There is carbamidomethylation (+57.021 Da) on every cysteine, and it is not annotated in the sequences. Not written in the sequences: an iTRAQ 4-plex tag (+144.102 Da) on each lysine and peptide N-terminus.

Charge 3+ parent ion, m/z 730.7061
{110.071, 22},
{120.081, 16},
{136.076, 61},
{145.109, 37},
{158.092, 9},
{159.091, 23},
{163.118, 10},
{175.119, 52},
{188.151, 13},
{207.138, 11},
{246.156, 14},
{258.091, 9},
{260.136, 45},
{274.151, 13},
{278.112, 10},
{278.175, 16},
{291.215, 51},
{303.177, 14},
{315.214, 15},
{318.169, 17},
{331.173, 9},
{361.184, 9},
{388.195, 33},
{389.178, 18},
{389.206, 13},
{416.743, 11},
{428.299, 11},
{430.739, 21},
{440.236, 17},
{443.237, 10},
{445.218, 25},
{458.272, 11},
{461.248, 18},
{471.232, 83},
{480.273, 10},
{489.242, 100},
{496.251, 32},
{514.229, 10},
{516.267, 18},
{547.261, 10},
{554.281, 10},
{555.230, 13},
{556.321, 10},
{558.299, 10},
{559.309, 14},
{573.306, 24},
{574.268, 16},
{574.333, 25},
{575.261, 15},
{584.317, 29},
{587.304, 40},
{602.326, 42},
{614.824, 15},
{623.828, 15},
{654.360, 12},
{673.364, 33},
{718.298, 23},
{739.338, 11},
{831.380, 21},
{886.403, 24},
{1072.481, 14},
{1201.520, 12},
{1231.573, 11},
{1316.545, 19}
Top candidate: EQGKEVGETLLYYGCR
Reliability: very strong, 99%
Formula: C90[13C]6H152N24[15N]2O30S | Theoretical neutral mass: 2189.1030 Da | Precursor error: -3.0 ppm | Intensity explained: 24% | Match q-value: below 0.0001 | Source protein: NADPH--cytochrome P450 reductase (Por, P37040) | Residues: 552-567
Ion assignments:
mz,ion
136.076,Y immonium
145.109,cleaved tag
158.092,y1-17
175.119,y1
246.156,a1
274.151,b1
430.739,b5^2
480.273,b6^2
555.230,y4
573.306,b8^2
614.824,b9-18^2
623.828,b9^2
718.298,y5
831.380,y6
1231.573,y10

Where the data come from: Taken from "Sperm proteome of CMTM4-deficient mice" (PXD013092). In terms of species, the sample is from Mus musculus. The sample: material: sperm; itraq mix: Cmtm4 knockout and wild type. Digestion protease: trypsin. Instrument for these spectra: Q Exactive.